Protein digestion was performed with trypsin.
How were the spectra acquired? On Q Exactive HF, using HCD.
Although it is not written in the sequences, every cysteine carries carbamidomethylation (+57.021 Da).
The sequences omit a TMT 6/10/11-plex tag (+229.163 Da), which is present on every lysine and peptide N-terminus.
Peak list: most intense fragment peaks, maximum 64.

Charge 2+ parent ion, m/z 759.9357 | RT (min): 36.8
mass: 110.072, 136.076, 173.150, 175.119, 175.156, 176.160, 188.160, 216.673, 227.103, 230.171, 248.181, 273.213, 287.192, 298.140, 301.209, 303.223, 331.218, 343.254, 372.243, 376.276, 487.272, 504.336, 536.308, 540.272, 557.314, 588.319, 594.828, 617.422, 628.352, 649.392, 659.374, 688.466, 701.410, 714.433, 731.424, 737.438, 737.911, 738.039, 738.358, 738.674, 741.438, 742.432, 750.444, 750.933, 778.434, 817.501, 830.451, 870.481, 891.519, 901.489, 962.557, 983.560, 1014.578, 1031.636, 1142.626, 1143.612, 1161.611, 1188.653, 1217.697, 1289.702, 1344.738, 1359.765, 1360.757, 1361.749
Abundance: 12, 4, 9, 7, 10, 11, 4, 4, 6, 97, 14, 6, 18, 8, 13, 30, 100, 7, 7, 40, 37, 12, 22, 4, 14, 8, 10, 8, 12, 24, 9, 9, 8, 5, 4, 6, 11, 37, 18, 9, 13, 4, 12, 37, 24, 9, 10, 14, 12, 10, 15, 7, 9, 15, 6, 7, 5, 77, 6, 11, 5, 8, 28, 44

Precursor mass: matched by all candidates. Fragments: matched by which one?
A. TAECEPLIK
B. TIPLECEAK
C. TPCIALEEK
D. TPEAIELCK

D - TPEAIELCK.

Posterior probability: 99%
Matched peaks:
m/z 376.276: y1
m/z 536.308: y2
m/z 649.392: y3
m/z 778.434: y4
m/z 891.519: y5
m/z 962.557: y6
m/z 1188.653: y8
m/z 594.828: y8^2+
m/z 331.218: b1
m/z 557.314: b3
m/z 628.352: b4
m/z 741.438: b5
m/z 870.481: b6
m/z 983.560: b7
m/z 303.223: a1
m/z 750.933: precursor-H2O^2+
m/z 227.103: int PE
m/z 298.140: int PEA
m/z 230.171: cleaved tag